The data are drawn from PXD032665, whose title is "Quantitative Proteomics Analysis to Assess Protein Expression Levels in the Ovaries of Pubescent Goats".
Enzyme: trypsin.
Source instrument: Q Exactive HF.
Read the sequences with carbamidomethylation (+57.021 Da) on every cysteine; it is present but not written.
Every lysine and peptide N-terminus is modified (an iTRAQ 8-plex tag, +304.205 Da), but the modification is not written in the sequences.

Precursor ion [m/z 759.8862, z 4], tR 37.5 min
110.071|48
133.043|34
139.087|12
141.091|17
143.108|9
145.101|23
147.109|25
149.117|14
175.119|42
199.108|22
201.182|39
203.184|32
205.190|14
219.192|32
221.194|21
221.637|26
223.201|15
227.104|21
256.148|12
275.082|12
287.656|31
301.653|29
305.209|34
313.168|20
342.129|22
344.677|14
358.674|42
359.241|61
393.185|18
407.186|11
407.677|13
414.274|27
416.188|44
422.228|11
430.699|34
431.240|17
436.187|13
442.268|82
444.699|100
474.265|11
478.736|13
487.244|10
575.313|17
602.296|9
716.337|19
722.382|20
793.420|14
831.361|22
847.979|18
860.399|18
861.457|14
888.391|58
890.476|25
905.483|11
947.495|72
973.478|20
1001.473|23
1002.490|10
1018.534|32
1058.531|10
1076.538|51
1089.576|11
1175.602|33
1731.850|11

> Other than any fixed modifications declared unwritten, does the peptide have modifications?
Yes. Reportable: deamidation on N4.

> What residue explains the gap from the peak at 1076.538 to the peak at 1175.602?
gap=99.064; residue=valine (V); residue mass=99.068

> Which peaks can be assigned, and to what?
110.071 imm H
133.043 imm C(cam)
175.119 y1
199.108 PE-CO internal
221.637 b1++
227.104 PE internal
275.082 CN internal
301.653 b2++
305.209 tag ion
342.129 PED internal
358.674 b3++
359.241 y3
407.186 b4-H2O++
407.677 b4-NH3++
414.274 a1
416.188 b4++
436.187 b5-NH3++
442.268 b1
444.699 b5++
474.265 y4
575.313 y5
602.296 b2
716.337 b3
722.382 y6
793.420 y7
831.361 b4
847.979 y13++
860.399 a5
861.457 PEDSK internal
888.391 b5
890.476 y8
905.483 y14++
947.495 y9
973.478 a6
1001.473 b6
1018.534 y16++
1058.531 y10-H2O
1076.538 y10
1175.602 y11

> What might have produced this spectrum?
HCNN[+0.9840]GIPEDSKVEGPAFTDAIR
Certainty: confident
Close rivals: none

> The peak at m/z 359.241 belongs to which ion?
What appears at m/z 359.241 is y3, namely the last 3 residues (AIR), charge 1+.

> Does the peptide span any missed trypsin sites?
1 found, after K11.